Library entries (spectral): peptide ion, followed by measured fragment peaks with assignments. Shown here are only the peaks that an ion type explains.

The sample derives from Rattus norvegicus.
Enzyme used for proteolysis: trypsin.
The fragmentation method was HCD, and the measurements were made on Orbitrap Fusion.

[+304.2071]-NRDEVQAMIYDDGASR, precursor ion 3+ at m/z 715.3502
136.076:11.0 <Y immonium>
158.092:8.8 <y1-NH3>
175.119:23.1 <y1>
245.124:12.5 <y2-NH3>
262.151:3.8 <y2>
305.214:5.4 <intact tag>
345.696:11.2 <b3 2+>
372.199:3.5 <y4-H2O>
373.183:4.3 <y4-NH3>
390.209:100.0 <y4>
394.124:3.5 <internal-YDD>
410.217:12.7 <b4 2+>
459.751:5.5 <b5 2+>
487.226:3.6 <y5-H2O>
488.209:3.2 <y5-NH3>
505.236:49.5 <y5>
523.781:26.5 <b6 2+>
550.786:3.1 <b7-NH3 2+>
559.299:40.6 <b7 2+>
620.263:11.8 <y6>
624.819:34.4 <b8 2+>
673.359:7.4 <b3-NH3>
681.361:18.8 <b9 2+>
709.347:3.3 <parent-H2O 3+>
762.893:4.3 <b10 2+>
783.326:24.2 <y7>
802.401:11.9 <b4-NH3>
819.426:3.0 <b4>
820.406:9.3 <b11 2+>
877.920:7.1 <b12 2+>
896.410:15.4 <y8>
901.470:5.6 <b5-NH3>
906.430:4.1 <b13 2+>
918.497:3.0 <b5>
1027.451:10.3 <y9>
1089.595:4.5 <a7>
1098.487:13.5 <y10>
1117.590:4.8 <b7>
1209.520:3.3 <y11-NH3>
1226.546:5.8 <y11>
1248.630:5.6 <b8>
1325.615:4.0 <y12>
1454.658:4.9 <y13>
ID confidence: confident, 99%

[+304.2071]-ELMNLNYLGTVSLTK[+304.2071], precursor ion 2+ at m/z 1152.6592
136.076:6.3 <Y immonium>
228.134:5.8 <internal-NL>
305.214:38.0 <intact tag>
359.175:3.8 <internal-LMN>
391.197:4.7 <internal-LNY>
406.262:19.7 <a1>
434.257:100.0 <b1>
451.320:71.5 <y1>
519.346:14.2 <a2>
547.341:62.7 <b2>
552.367:58.6 <y2>
650.386:7.2 <a3>
665.451:22.3 <y3>
678.381:37.4 <b3>
734.472:3.5 <y4-H2O>
752.483:48.5 <y4>
764.429:7.3 <a4>
792.424:53.8 <b4>
851.551:16.5 <y5>
877.514:8.7 <a5>
905.508:28.8 <b5>
952.598:6.8 <y6>
953.602:7.8 <y6 13C>
991.612:3.8 <y7-H2O>
1009.620:27.1 <y7>
1019.551:31.9 <b6>
1020.553:32.6 <b6 13C>
1122.705:8.4 <y8>
1123.709:10.3 <y8 13C>
1154.619:5.4 <a7>
1155.620:7.4 <a7 13C>
1182.615:24.1 <b7>
1183.617:25.5 <b7 13C>
1295.699:13.8 <b8>
1399.814:4.2 <y10>
1400.815:6.5 <y10 13C>
ID confidence: confident, 99%

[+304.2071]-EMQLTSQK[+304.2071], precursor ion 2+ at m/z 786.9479
260.106:7.2 <internal-MQ>
305.214:53.2 <intact tag>
406.262:20.2 <a1>
434.257:100.0 <b1>
451.320:90.1 <y1>
537.302:9.9 <a2>
561.368:5.0 <y2-H2O>
562.352:9.0 <y2-NH3>
565.297:48.3 <b2>
579.378:27.9 <y2>
665.361:21.1 <a3>
666.410:53.7 <y3>
693.356:91.0 <b3>
767.458:64.2 <y4>
777.943:9.4 <parent-H2O 2+>
778.441:15.5 <parent-NH3 2+>
806.440:56.5 <b4>
880.541:25.3 <y5>
889.475:9.5 <b5-H2O>
907.487:37.4 <b5>
976.509:7.3 <b6-H2O>
990.589:4.7 <y6-H2O>
994.519:14.8 <b6>
1008.601:12.4 <y6>
1104.569:7.5 <b7-H2O>
1122.578:11.8 <b7>
1139.640:18.1 <y7>
ID confidence: confident, 99%

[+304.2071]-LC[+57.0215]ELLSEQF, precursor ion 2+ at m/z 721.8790
120.081:9.0 <F immonium>
166.086:17.8 <y1>
173.129:1.2 <internal-LS-CO>
183.113:3.5 <internal-LS-H2O>
189.087:18.8 <internal-SE-CO>
199.071:7.7 <internal-SE-H2O>
201.123:2.9 <internal-LS>
217.082:22.1 <internal-SE>
240.098:15.7 <internal-EQ-H2O>
258.109:4.3 <internal-EQ>
276.134:40.5 <y2-H2O>
277.118:32.6 <y2-NH3>
290.081:4.0 <internal-C[+57.0215]E>
294.145:8.1 <y2>
305.215:5.6 <intact tag>
327.130:3.2 <internal-SEQ-H2O>
345.141:5.4 <internal-SEQ>
390.304:6.7 <a1>
403.165:1.8 <internal-C[+57.0215]EL>
406.161:2.1 <y3-NH3>
418.299:33.3 <b1>
550.334:2.8 <a2>
578.330:20.0 <b2>
679.377:13.6 <a3>
707.372:100.0 <b3>
792.461:14.3 <a4>
802.445:1.3 <b4-H2O>
820.456:66.9 <b4>
905.545:3.5 <a5>
933.540:16.6 <b5>
992.577:1.3 <a6>
1002.562:7.6 <b6-H2O>
1020.572:4.7 <b6>
1131.604:1.9 <b7-H2O>
1149.615:1.6 <b7>
ID confidence: confident, 99%